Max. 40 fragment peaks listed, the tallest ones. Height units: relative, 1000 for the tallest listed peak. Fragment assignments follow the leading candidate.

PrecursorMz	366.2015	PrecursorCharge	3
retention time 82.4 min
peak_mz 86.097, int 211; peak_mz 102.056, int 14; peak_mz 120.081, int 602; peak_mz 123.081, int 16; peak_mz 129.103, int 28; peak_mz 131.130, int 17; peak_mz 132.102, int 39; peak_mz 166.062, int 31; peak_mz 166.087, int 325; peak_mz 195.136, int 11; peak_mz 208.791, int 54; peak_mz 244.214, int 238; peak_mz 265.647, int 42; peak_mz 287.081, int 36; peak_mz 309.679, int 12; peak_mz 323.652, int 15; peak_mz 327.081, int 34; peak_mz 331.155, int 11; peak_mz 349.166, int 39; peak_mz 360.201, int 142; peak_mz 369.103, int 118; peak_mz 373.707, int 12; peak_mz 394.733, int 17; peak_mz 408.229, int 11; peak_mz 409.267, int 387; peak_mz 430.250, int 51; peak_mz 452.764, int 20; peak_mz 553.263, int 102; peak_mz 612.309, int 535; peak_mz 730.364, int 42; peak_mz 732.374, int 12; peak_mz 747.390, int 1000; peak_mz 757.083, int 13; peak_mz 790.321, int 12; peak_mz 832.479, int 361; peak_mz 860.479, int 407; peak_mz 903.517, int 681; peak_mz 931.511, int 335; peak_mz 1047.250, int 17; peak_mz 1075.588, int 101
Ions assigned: 166.09: y1+ | 309.68: b5++ | 747.39: b6+ | 860.48: b7+ | 931.51: b8+ | 730.36: b6-NH3+ | 832.48: a7+ | 903.52: a8+ | 360.20: prec-H2O+++ | 86.10: L/I immonium | 102.06: E immonium | 120.08: F immonium
Ranked matches: {"TRGRFELAF": "99%"}
Modified residues: none | Calculated monoisotopic mass: 1095.5825 Da | Error: +0.1 ppm | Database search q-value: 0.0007 | From protein: Mitochondrial import inner membrane translocase subunit Tim23 (TIMM23, O14925) | Protein's organism: Homo sapiens

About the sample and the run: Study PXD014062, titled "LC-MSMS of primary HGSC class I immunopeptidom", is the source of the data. Sample from Homo sapiens. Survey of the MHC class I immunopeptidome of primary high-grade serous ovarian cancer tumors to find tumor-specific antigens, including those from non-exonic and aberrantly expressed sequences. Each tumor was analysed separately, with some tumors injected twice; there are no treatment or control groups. Experimental condition: material: ovarian tumor tissue; clinical group: high-grade serous ovarian carcinoma; extract: MHC class I immunoprecipitated peptides (W6/32). A protease was not used on the sample before the peptides were measured. MS/MS acquired on Q Exactive HF.